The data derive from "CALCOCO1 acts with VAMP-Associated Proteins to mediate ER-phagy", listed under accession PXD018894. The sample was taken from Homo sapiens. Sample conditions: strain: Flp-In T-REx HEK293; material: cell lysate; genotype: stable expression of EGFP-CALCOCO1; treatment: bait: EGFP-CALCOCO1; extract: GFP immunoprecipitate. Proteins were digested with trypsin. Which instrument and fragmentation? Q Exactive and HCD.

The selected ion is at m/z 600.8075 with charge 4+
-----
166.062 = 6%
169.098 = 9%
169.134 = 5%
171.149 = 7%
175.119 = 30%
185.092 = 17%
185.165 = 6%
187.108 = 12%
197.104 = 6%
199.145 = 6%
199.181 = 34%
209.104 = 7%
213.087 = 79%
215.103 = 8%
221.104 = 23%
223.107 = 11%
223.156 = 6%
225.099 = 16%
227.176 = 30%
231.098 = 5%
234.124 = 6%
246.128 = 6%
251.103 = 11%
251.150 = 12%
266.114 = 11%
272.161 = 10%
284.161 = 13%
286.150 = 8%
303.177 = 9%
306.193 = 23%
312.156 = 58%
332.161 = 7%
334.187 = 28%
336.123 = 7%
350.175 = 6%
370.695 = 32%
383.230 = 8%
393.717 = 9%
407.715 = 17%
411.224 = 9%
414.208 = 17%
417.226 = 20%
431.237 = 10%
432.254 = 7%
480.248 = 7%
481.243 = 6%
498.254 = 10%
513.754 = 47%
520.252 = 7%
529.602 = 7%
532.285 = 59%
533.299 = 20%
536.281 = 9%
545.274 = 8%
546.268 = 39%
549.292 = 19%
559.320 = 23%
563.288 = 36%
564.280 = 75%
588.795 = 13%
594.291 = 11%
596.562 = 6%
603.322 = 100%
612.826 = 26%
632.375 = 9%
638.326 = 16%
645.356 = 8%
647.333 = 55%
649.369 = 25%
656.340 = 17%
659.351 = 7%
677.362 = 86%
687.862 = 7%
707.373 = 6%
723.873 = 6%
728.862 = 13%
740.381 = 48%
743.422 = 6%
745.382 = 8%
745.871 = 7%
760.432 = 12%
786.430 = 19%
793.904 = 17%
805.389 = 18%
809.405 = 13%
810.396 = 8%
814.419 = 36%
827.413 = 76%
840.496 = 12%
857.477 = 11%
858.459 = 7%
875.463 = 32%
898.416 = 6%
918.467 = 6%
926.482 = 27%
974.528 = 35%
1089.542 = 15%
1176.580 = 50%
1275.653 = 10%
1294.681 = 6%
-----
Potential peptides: {"(+26)-HGITELHPDVVSYVSHATQQR": "probable, 85%"}
Modified residues: an acetaldehyde adduct on the N-terminus
Calculated monoisotopic mass: 2399.1982 Da
Precursor mass error: +1.1 ppm
Matched intensity: 78%
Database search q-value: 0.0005
Source protein: Transcription initiation factor TFIID subunit 4 (TAF4, O00268)
Residues: 889-909
Taxon: Homo sapiens
Measured neutral mass: 2399.201 Da
Residues the ladder does not order: H1-G2, T4-E5
Peak annotations:
y5	603.322
b6	677.362
int(PD)	213.087
y7	827.413
b5	564.280
y4	532.285
int(PDV)	312.156
b12-H2O^2+	647.333
y10	1176.580
y6	740.381
b9^2+	513.754
b5-H2O	546.268
b10^2+	563.288
b7	814.419
y6^2+	370.695
y1	175.119
b3	334.187
y8	926.482
b11^2+	612.826
a6	649.369
a3	306.193
b2	221.104
b4-H2O	417.226
a7	786.430
y7^2+	414.208
b7^2+	407.715
y14^2+	793.904
int(PD-CO)	185.092
b12^2+	656.340
int(SH)	225.099
y11^2+	638.326
y9	1089.542
b13-H2O^2+	728.862
y10^2+	588.795
y7-H2O	809.405
int(LH)	251.150
int(VS)	187.108
int(SY-CO)	223.107
int(SY)	251.103
int(GIT)	272.161
y3	431.237
y11	1275.653
int(PDVVS)	498.254
int(PDVV)	411.224
int(VS-H2O)	169.098
a5	536.281
y2	303.177
y13^2+	745.382
y2-NH3	286.150
y9^2+	545.274
int(DV)	215.103
y7-NH3	810.396
y14^3+	529.602
int(HA)	209.104
y12^2+	687.862
int(VSY-H2O)	332.161
b6-H2O	659.351
int(VV-CO)	171.149
int(LH-CO)	223.156
int(TELH)	481.243
int(VSY)	350.175
int(VV)	199.145
int(SH-CO)	197.104
int(TE)	231.098